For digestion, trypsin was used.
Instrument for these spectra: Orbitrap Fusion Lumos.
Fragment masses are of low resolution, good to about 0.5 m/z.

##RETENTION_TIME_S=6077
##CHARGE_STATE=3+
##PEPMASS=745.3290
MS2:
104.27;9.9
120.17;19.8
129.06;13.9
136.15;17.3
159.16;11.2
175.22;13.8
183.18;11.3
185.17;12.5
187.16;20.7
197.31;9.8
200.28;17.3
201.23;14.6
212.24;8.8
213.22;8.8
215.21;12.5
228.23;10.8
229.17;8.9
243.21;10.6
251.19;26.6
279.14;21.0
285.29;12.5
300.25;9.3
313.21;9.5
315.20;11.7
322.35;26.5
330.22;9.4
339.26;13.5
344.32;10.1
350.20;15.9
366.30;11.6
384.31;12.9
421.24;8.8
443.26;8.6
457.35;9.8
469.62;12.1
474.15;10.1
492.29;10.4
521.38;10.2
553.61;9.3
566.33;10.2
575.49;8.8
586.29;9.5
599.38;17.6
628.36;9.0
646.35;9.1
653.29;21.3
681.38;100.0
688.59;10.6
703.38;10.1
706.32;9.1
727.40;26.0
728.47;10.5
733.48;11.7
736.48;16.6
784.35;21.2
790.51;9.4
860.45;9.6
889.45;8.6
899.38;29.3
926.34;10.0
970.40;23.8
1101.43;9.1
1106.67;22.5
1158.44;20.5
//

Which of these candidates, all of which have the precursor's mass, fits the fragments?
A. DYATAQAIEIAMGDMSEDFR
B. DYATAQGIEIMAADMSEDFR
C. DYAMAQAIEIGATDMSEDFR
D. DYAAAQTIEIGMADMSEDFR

Option: D; peptide: DYAAAQTIEIGMADMSEDFR. Matched ions (b and y): 9 for A, 11 for B, 9 for C and 13 for D.

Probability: 99%
Peaks accounted for: 899.38 -> y7, 251.19 -> a2, 322.35 -> y2, 970.40 -> y8, 653.29 -> y5, 784.35 -> y6, 279.14 -> b2, 1158.44 -> y10, 120.17 -> immonium F, 136.15 -> immonium Y, 350.20 -> b3, 175.22 -> y1, 492.29 -> b5, 566.33 -> y4, 703.38 -> b7-H2O, 1101.43 -> y9, 421.24 -> b4